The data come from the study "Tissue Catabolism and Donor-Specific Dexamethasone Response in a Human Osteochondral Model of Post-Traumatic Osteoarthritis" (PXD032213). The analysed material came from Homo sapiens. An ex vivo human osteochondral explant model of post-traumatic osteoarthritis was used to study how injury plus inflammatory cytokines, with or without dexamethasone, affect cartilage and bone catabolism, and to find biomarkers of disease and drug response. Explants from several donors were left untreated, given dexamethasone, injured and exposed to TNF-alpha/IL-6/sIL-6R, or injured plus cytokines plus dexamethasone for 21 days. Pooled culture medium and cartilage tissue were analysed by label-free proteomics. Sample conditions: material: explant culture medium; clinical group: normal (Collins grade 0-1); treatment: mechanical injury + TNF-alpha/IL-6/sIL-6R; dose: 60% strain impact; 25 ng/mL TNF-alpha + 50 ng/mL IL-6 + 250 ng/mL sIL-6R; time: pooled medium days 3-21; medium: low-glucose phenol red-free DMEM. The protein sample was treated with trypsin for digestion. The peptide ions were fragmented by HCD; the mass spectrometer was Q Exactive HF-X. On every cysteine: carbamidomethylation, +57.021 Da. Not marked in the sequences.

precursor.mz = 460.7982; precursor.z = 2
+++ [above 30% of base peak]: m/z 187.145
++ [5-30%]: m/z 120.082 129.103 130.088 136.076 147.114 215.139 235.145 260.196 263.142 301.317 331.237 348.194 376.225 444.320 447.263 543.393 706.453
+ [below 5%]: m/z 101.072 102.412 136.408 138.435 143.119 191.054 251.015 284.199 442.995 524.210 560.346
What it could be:
- TIYVIALK (prob. 0.99)
Elemental formula: C45H77N9O11
Calculated monoisotopic mass: 919.5743 Da
Share of listed intensity explained: 77%
Cleavages seen: 6 of 7
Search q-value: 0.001
From protein: Fibronectin (FN1, P02751)
Protein positions: 2061-2068
Organism: Homo sapiens
Precursor neutral mass: 919.582 Da
Explained peaks: 129.103 is y1-H2O; 130.088 is y1-NH3; 136.076 is immonium Y; 147.114 is y1; 187.145 is a2; 215.139 is b2; 235.145 is internal-YV-CO; 260.196 is y2; 263.142 is internal-YV; 284.199 is internal-VIA; 331.237 is y3; 376.225 is internal-IYV; 444.320 is y4; 447.263 is internal-YVIA; 543.393 is y5; 706.453 is y6